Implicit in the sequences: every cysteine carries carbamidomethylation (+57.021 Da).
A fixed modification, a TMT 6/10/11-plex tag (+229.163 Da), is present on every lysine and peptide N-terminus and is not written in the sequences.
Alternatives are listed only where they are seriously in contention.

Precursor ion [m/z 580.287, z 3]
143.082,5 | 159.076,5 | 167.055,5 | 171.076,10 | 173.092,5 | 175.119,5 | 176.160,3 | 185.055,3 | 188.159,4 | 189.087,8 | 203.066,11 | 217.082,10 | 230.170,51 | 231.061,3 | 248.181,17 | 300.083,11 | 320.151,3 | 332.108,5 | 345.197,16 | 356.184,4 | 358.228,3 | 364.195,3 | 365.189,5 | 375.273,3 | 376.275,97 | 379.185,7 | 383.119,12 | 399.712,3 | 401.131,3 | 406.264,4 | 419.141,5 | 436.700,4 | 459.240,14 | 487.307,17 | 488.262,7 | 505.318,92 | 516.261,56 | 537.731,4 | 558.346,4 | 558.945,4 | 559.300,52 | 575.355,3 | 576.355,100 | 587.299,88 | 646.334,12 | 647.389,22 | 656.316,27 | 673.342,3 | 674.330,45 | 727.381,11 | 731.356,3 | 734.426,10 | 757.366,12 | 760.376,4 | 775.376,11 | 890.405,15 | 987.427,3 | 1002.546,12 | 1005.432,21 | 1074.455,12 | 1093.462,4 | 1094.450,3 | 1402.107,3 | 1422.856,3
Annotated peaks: 376.275 -> y1 +K, 505.318 -> y2 +E, 576.355 -> y3 +A, 647.389 -> y4 +A, 734.426 -> y5 +S, 345.197 -> b1 +D, 459.240 -> b2 +N, 516.261 -> b3 +G, 587.299 -> b4 +A, 674.330 -> b5 +S, 775.376 -> b6 +T, 890.405 -> b7 +D, 1005.432 -> b8 +D, 487.307 -> y2-H2O, 558.346 -> y3-H2O, 656.316 -> b5-H2O, 757.366 -> b6-H2O, 987.427 -> b8-H2O, 1074.455 -> b9-H2O, 488.262 -> a3, 559.300 -> a4, 646.334 -> a5, 143.082 -> internal AA, 159.076 -> internal AS, 171.076 -> internal ST-H2O, 185.055 -> internal DS-H2O, 189.087 -> internal ST, 203.066 -> internal DS, 217.082 -> internal TD, 231.061 -> internal DD, 332.108 -> internal TDD, 419.141 -> internal STDD, 230.170 -> whole tag
Proposed peptide: DNGASTDDSAAEK
Confidence: 99%
Monoisotopic mass: 1737.8423 Da | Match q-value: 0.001 | Protein match: Plexin domain-containing protein 2 (PLXDC2, Q6UX71) | Position in protein: 435-447 | Protein's organism: Homo sapiens | Stretches of unproven order: none

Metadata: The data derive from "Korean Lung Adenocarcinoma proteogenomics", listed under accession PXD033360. Sample: Homo sapiens. Sample details: material: lung tissue; clinical group: never-smoker lung adenocarcinoma without EGFR or ALK alteration; extract: tryptic peptides, high-pH reversed-phase fraction, global proteome; fraction: 22. Proteins were subjected to digestion with trypsin. Which instrument and fragmentation? Q Exactive and HCD.